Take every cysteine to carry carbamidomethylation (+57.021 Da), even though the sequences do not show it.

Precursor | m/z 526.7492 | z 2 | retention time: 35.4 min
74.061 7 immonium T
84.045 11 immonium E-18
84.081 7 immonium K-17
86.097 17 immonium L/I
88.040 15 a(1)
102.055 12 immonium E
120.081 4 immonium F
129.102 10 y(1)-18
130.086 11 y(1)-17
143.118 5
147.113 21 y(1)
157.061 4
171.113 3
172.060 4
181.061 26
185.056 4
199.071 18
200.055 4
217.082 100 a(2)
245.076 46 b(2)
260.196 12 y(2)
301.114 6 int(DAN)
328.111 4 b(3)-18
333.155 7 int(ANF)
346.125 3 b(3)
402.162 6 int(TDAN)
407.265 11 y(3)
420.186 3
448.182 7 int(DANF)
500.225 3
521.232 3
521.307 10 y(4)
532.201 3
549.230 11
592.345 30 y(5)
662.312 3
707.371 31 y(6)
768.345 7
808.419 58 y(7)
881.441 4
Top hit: DETDANFLK
Probability: 99%
Modifications: none | Calculated monoisotopic mass: 1051.4822 Da | Explained intensity: 81% | Bonds covered: 7 of 8 | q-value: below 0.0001 | Organism: Amycolatopsis mediterranei | Residues whose order the peaks leave open: D1-E2

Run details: Organism(s): Amycolatopsis mediterranei S699. Conditions of this sample: material: cells. Proteolysis: trypsin. Analysis was carried out on Q Exactive.